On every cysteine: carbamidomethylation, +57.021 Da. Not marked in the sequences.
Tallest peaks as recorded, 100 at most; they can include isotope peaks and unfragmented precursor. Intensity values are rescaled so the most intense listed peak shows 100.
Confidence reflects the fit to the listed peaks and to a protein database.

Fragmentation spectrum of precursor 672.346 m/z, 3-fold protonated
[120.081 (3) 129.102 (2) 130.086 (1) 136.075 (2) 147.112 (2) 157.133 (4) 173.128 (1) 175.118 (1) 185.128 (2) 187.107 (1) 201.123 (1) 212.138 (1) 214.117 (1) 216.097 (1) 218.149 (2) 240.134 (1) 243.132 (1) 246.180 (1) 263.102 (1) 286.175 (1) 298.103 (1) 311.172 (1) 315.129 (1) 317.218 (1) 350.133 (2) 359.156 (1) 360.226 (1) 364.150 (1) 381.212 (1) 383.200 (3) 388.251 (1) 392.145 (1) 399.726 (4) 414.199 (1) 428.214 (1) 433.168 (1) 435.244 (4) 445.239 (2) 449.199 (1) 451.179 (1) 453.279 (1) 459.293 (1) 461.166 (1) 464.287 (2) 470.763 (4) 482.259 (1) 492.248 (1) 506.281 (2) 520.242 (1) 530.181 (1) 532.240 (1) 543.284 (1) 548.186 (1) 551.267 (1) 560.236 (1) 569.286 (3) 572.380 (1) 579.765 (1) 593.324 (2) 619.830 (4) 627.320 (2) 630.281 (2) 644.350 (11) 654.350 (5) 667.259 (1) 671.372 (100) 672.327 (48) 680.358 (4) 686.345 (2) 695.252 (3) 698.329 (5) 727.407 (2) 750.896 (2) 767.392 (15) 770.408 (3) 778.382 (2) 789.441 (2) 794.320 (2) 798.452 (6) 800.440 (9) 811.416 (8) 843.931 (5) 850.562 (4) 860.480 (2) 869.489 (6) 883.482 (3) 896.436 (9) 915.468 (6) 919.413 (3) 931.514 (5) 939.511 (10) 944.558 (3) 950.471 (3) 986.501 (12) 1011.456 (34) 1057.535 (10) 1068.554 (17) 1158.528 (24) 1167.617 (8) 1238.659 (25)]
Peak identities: [(147.112, "y1"), (218.149, "y2"), (381.212, "y3"), (482.259, "y4"), (569.286, "y5"), (698.329, "y6"), (811.416, "y7"), (939.511, "y8"), (1068.554, "y9"), (1167.617, "y10"), (1238.659, "y11"), (619.830, "y11(2+)"), (750.896, "y13(2+)"), (843.931, "y15(2+)"), (201.123, "b2"), (767.392, "b14(2+)"), (129.102, "y1-18"), (130.086, "y1-17"), (311.172, "b3-18"), (173.128, "a2"), (315.129, "internal QGE"), (350.133, "internal GEY"), (449.199, "internal GEYV"), (136.075, "imm Y")]
Hits:
* LSQGEYVAVEKLESTYAK (prob. 99%)
Mods: none; Share of listed intensity explained: 23%; Backbone bonds with an ion: 14 of 17; Protein: Long-chain-fatty-acid--CoA ligase (PPAR00522_LOCUS1212, A0A7S0UJY6); Protein positions: 526-543

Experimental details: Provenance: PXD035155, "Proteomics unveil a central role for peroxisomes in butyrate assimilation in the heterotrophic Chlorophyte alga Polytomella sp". Sample from Polytomella sp. SAG 198.80. The sample: strain: SAG 198.80; material: cells; medium: HBP medium with butyrate (1 gC/L); time: exponential growth phase. Digestion: trypsin. Instrument of acquisition: Q Exactive HF.